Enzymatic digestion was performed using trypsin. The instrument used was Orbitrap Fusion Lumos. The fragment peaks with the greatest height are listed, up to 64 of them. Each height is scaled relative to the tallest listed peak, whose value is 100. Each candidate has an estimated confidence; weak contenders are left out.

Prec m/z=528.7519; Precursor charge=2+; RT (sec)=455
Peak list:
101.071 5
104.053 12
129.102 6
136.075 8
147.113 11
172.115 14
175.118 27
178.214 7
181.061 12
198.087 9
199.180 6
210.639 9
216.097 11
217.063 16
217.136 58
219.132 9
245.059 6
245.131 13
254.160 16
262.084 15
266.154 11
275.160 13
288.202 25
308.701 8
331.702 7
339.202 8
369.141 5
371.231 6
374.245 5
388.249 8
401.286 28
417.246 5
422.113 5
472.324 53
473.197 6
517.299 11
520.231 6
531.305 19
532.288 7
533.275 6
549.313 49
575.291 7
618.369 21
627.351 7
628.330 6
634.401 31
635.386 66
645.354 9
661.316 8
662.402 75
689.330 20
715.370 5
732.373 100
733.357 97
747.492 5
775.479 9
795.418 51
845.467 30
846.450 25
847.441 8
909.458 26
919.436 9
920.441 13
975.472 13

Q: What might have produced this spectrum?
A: M(+15.99)NC(+57.02)YALIR (secure)

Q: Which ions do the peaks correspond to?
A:
imm. M 104.053
imm. Y 136.075
y1 175.118
b2-CH4SO 198.087
b2-NH3 245.059
b2 262.084
y2 288.202
y3 401.286
b3 422.113
y4 472.324
y5 635.386
y6 795.418
y7 909.458

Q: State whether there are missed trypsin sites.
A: There are none.

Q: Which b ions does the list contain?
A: b2 and b3.

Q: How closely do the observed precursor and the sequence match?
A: m/z calculated: 528.7519. Resulting error: 0.0 ppm.

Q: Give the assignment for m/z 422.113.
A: The identity of the m/z 422.113 peak is b3: the first 3 residues (MNC), charge 1+.